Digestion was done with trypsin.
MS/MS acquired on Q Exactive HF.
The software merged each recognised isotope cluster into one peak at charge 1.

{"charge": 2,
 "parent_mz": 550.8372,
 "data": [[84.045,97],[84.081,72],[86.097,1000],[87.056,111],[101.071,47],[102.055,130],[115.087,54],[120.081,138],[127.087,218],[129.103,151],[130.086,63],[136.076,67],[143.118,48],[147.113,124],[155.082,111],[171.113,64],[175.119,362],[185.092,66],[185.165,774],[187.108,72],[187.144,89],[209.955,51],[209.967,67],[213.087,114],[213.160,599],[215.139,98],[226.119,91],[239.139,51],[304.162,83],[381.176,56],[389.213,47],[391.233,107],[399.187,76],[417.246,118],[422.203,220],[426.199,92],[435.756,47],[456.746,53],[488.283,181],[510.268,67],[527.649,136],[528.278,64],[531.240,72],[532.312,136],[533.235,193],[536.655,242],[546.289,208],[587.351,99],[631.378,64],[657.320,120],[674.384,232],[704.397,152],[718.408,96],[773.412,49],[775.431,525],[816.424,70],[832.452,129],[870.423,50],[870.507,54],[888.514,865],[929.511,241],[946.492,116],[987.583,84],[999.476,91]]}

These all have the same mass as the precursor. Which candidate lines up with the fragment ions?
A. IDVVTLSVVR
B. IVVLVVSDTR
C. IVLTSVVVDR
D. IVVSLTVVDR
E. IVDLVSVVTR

C, IVLTSVVVDR. b and y ions with a match: 2 for A, 4 for B, 9 for C, 6 for D and 4 for E.

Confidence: 99%
Ions assigned:
175.119	y1 +R
389.213	y3 +VD
488.283	y4 +V
587.351	y5 +V
674.384	y6 +S
775.431	y7 +T
888.514	y8 +L
987.583	y9 +V
213.160	b2 +IV
870.507	y8-H2O
435.756	y8-H2O++
185.165	a2
187.108	SV internal
187.144	LT-CO internal
215.139	LT internal
86.097	imm(L/I)